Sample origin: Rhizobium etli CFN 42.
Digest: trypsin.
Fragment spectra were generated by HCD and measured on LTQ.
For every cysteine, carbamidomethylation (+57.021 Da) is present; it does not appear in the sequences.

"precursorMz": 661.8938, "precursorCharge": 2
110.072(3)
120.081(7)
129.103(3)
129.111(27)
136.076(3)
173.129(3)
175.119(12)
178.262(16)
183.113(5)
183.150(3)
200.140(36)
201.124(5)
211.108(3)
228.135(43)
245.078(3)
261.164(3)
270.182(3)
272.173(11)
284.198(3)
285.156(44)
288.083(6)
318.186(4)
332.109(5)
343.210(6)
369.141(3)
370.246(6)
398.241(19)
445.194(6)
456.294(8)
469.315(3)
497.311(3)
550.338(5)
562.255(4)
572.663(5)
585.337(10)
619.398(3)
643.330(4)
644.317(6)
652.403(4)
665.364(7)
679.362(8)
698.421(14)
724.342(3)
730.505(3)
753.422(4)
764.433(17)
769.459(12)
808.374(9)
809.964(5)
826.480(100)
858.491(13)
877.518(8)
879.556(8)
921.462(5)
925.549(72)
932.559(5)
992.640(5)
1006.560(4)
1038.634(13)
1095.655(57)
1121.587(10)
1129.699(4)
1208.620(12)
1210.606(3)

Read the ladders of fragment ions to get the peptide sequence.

Given a precursor m/z of 661.8938 and a charge of 2+, the neutral mass equals 1321.773 Da.

y-ion ladder, read starting at the C-terminus, from H2O plus a proton (19.018):
y1 175.119: +156.101 = R
y2 272.173: +97.054 = P
y3 343.210: +71.037 = A
y4 456.294: +113.084 = L/I
y5 585.337: +129.043 = E
y6 698.421: +113.084 = L/I
y7 769.459: +71.038 = A
y8 826.480: +57.021 = G
y9 925.549: +99.069 = V
y10 1038.634: +113.085 = L/I
y11 1095.655: +57.021 = G
Spacing between the final y ion and MH+: 227.13 = a gap that may be A + R, or L/I + N, or Q + V (this step gives no order)

b series, read from the N-terminus, beginning at a proton (1.007):
b2 228.135: +227.128 = a gap that may be A + R, or L/I + N, or Q + V (this step gives no order)
b3 285.156: +57.021 = G
b4 398.241: +113.085 = L/I
b5 497.311: +99.070 = V

So far the sequence reads <gap 227.128>GLVGALELAPR, with masses in place of the unread parts. L is written for L/I.

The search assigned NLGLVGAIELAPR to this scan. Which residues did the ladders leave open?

The gap of 227.128 is NL, calculated 227.127.
Total: 1321.772 Da calculated, 1321.773 Da from the precursor.

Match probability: 99%
Peak annotations: 175.119 (y1) | 272.173 (y2) | 343.210 (y3) | 456.294 (y4) | 585.337 (y5) | 698.421 (y6) | 769.459 (y7) | 826.480 (y8) | 925.549 (y9) | 1038.634 (y10) | 1095.655 (y11) | 228.135 (b2) | 285.156 (b3) | 398.241 (b4) | 497.311 (b5) | 211.108 (b2-NH3) | 200.140 (a2) | 370.246 (a4) | 469.315 (a5) | 270.182 (int GLV) | 284.198 (int LGL)
Likely co-fragmented peptide: ISDEIVDLVYR, 2+, precursor 661.35. Ions: 201.124 (b2) | 445.194 (b4) | 550.338 (y4) | 665.364 (y5) | 764.433 (y6) | 877.518 (y7) | 1006.560 (y8) | 1121.587 (y9) | 1208.620 (y10)